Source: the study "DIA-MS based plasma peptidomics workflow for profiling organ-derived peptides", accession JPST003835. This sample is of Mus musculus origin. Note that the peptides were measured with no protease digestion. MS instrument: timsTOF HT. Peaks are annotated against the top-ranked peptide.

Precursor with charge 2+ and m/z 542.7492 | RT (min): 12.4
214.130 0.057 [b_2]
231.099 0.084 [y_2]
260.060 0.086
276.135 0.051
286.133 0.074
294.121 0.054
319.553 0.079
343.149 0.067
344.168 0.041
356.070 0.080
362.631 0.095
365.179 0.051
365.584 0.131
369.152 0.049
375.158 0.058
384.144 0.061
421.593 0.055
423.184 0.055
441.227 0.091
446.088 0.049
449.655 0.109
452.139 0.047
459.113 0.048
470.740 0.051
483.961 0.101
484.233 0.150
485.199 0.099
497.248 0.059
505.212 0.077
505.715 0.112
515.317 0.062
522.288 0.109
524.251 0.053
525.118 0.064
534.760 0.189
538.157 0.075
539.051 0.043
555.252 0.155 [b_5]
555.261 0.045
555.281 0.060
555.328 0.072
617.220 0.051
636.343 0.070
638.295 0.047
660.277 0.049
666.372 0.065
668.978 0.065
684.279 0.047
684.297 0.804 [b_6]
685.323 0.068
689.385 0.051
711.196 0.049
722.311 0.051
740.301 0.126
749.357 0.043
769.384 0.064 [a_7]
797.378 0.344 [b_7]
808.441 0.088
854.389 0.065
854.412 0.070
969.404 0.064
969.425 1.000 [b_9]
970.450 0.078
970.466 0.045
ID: RGPEDEIGDP
Match confidence: 0.99
PTMs: none; Elemental formula: C44H69N13O19; Theoretical neutral mass: 1083.4833 Da; Backbone bonds with an ion: 6 of 9; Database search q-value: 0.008; Protein: Prolow-density lipoprotein receptor-related protein 1 (Lrp1, Q91ZX7); Taxon: Mus musculus; Neutral mass: 1083.484 Da; Order not fixed by the main ion series: R1-G2, P3-D5